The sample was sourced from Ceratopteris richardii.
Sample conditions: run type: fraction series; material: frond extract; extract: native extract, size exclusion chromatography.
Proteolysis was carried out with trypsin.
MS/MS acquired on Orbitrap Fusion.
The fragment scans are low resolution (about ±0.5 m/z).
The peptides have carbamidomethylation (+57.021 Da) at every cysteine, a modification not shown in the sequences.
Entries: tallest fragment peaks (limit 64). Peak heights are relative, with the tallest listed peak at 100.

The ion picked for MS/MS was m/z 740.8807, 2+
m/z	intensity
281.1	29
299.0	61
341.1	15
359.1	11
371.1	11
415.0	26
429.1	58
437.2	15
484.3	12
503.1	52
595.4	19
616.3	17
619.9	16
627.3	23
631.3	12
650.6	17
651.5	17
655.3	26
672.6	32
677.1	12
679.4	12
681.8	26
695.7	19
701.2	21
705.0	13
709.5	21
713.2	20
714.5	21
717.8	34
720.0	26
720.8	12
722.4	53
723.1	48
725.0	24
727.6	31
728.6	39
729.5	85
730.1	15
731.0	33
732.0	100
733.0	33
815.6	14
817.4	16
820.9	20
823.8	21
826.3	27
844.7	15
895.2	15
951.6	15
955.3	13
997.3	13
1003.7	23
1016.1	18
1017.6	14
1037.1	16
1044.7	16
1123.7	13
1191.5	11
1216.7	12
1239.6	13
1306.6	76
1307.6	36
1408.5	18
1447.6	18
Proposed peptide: RAQLGEIFEFDR
Conf.: very strong
Lower-ranked matches: none in contention
Modified residues: none
Chemical formula: C66H101N19O20
Theoretical neutral mass: 1479.7470 Da
Precursor error: -0.1 ppm
Share of listed intensity explained: 22%
Cleavages seen: 6 of 11
Measured neutral mass: 1479.747 Da
Fragment ions:
m/z 437.2: y(3)
m/z 627.3: y(10)++ or a(6)
m/z 655.3: b(6)
m/z 713.2: y(5)
m/z 732.0: precursor-H2O++
m/z 826.3: y(6)
m/z 955.3: y(7)
m/z 1044.7: b(9)
m/z 1191.5: b(10)
m/z 1306.6: b(11)
m/z 1307.6: b(11) 13C